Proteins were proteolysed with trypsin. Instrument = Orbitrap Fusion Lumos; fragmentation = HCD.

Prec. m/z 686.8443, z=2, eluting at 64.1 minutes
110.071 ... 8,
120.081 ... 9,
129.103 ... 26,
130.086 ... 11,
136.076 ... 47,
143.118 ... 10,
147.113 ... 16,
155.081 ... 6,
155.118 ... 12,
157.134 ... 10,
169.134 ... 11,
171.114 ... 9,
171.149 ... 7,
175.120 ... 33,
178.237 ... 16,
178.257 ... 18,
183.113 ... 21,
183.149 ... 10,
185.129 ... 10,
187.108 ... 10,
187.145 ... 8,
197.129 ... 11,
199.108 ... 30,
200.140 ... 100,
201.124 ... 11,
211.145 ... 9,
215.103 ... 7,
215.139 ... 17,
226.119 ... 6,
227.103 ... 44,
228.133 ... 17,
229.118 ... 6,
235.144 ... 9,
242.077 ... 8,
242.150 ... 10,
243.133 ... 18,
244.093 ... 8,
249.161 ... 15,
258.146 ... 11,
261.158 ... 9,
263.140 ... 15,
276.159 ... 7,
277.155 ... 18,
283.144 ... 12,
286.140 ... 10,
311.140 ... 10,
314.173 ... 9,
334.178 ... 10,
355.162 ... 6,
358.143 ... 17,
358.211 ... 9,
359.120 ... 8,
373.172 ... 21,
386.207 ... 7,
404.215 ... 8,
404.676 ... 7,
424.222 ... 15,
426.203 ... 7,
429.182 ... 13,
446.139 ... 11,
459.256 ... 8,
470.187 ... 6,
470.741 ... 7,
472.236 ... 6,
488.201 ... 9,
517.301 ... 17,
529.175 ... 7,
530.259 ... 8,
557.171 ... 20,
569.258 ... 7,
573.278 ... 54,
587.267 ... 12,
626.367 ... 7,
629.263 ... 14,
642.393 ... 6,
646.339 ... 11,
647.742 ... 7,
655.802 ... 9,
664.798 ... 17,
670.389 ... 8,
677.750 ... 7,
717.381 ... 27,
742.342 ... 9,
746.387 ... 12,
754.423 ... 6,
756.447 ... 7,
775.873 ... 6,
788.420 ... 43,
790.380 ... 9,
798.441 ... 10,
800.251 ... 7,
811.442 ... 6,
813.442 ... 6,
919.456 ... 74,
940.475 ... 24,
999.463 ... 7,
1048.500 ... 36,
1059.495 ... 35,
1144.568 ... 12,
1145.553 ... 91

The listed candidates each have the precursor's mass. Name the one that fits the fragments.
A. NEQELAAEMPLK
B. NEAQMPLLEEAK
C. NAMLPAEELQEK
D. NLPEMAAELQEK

Final answer: D, NLPEMAAELQEK. Matched b and y ion counts: 2 for A, 2 for B, 6 for C and 12 for D.

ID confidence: 0.99
Assigned peaks: a2 200.140; y10 1145.553; y8 919.456; y10²⁺ 573.278; y7 788.420; y9 1048.500; y6 717.381; y1-H2O 129.103; y4 517.301; internal-PEM 358.143; b2 228.133; y1 147.113; internal-PEMAAE 629.263; internal-PEMA 429.182; y1-NH3 130.086; y5 646.339; y2-H2O 258.146; internal-AEL 314.173; y3 404.215; y2 276.159; y3-H2O 386.207